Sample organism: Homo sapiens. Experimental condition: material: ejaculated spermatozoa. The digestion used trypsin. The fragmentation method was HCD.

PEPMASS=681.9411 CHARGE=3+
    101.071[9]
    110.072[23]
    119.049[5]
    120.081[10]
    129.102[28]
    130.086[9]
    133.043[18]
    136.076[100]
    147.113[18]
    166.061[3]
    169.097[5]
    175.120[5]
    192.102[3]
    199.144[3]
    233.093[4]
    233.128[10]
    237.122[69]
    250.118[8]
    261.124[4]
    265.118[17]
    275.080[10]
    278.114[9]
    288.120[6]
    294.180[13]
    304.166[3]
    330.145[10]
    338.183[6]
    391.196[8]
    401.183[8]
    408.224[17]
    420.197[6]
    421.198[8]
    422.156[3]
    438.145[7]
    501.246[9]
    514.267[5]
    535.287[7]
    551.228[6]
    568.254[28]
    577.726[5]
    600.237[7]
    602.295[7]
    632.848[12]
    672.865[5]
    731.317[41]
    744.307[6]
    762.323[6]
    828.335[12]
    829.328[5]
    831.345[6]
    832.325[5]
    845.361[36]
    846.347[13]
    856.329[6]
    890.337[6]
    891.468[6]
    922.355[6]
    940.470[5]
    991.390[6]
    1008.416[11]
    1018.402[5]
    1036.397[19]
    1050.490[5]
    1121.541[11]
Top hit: TYVHTC[+57.0215]C[+57.0215]NYNYC[+57.0215]NFK [0.99]
Molecular formula: C88H122N24O27S3 | Calculated monoisotopic mass: 2042.8073 Da | Precursor error: -2.9 ppm | Protein: Prostate and testis expressed protein 3 (PATE3, B3GLJ2) | Measured neutral mass: 2042.801 Da
Peak annotations: imm H 110.072; imm F 120.081; y1-H2O 129.102; y1-NH3 130.086; imm C(cam) 133.043; imm Y 136.076; y1 147.113; a2 237.122; int NY-CO 250.118; b2 265.118; int C[+57.0215]N 275.080; int NY 278.114; y2 294.180; int VHT 338.183; y3-NH3 391.196; y3 408.224; int C[+57.0215]NY 438.145; b4 501.246; y4-NH3 551.228; y4 568.254; b9²⁺ 600.237; b5 602.295; y5 731.317; b6-H2O 744.307; b6 762.323; y6-NH3 828.335; y6 845.361; b7 922.355; y7-NH3 991.390; y7 1008.416; b8 1036.397